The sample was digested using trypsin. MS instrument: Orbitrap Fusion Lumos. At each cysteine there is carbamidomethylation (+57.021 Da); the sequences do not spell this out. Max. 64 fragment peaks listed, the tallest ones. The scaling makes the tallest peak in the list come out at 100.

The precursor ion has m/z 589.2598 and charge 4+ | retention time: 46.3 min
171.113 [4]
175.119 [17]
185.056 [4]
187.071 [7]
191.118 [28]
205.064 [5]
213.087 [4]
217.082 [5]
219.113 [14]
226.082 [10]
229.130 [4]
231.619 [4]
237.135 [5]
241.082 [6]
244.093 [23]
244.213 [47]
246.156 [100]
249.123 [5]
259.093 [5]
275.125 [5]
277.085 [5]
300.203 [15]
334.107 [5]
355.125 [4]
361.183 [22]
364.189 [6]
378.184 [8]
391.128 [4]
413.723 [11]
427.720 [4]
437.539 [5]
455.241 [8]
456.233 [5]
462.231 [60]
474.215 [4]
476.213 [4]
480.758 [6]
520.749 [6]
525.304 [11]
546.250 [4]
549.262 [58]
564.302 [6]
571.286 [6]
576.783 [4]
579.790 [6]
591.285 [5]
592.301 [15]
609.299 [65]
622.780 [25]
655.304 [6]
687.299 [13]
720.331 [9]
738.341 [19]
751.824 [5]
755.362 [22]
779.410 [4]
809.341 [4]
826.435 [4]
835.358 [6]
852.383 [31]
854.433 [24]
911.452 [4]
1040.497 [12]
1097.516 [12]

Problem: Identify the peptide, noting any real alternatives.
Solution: AFVHHYVGEGM(+15.99)EENEFTDAR
Confidence: very strong

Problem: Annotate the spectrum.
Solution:
175.119 → y1
187.071 → int. GE
191.118 → a2
205.064 → int. GM(+15.99)
217.082 → int. TD
219.113 → b2
226.082 → int. EN-H2O
229.130 → y2-NH3
231.619 → y4(2+)
237.135 → int. VH
241.082 → int. EE-H2O
244.093 → int. EN
246.156 → y2
249.123 → int. FT
259.093 → int. EE
275.125 → int. HH
277.085 → int. M(+15.99)E
334.107 → int. EGM(+15.99)
361.183 → y3
378.184 → b6(2+)
391.128 → int. GEGM(+15.99)
427.720 → b7(2+)
455.241 → b4
456.233 → b8(2+)
462.231 → y4
520.749 → b9(2+)
549.262 → b10(2+)
564.302 → a5
591.285 → y5-H2O
592.301 → b5
609.299 → y5
622.780 → b11(2+)
687.299 → b12(2+)
720.331 → y6-H2O
738.341 → y6
751.824 → b13(2+)
755.362 → b6
826.435 → a7
835.358 → y7-NH3
852.383 → y7
854.433 → b7
911.452 → b8
1040.497 → b9
1097.516 → b10

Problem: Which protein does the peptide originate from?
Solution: Tubulin alpha chain (A-TUB, P31017), residues 409 to 428; it is shared, with other genes numbering 1.